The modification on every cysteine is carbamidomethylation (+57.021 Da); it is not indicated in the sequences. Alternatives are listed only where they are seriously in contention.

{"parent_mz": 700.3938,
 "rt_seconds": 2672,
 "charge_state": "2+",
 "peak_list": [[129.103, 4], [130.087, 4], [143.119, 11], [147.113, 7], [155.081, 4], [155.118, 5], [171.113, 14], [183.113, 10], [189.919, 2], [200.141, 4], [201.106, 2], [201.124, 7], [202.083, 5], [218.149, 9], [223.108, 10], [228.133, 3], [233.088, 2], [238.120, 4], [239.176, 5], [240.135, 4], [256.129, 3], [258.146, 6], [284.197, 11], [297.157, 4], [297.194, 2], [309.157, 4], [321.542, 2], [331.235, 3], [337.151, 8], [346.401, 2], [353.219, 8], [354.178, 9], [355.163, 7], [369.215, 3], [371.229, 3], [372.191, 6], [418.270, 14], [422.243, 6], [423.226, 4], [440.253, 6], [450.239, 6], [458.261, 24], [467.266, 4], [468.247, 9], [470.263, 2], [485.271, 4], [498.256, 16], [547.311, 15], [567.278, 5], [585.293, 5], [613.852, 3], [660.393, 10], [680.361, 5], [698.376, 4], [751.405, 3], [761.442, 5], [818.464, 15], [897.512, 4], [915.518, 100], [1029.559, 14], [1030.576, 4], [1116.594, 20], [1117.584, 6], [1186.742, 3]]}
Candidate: LGLSNPGTIESLAK
Reliability: 99%
Mods: none
Matched intensity: 73%
Bond coverage: 12 of 13
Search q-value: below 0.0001
Residues the ladder does not order: L1-G2
Interpreted peaks: y1-H2O = 129.103, y1-NH3 = 130.087, a2 = 143.119, y1 = 147.113, internal-PG = 155.081, b2 = 171.113, y2-H2O = 200.141, y2-NH3 = 201.124, internal-SN = 202.083, y2 = 218.149, internal-PGT-H2O = 238.120, internal-GLS-H2O = 240.135, internal-PGT = 256.129, internal-GLS = 258.146, b3 = 284.197, y3 = 331.235, b4-H2O = 353.219, internal-PGTI = 369.215, b4 = 371.229, internal-GLSN = 372.191, y4 = 418.270, y9++ = 458.261, b5-H2O = 467.266, b5-NH3 = 468.247, b5 = 485.271, internal-PGTIE = 498.256, y5 = 547.311, y6 = 660.393, y7 = 761.442, y8 = 818.464, y9-H2O = 897.512, y9 = 915.518, y10 = 1029.559, y11 = 1116.594

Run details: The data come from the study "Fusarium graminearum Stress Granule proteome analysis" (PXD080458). Organism: Fusarium graminearum. Conditions of this sample: extract: stress granule-enriched fraction. Peptides were produced with trypsin as the protease. Note that the instrument was Q Exactive.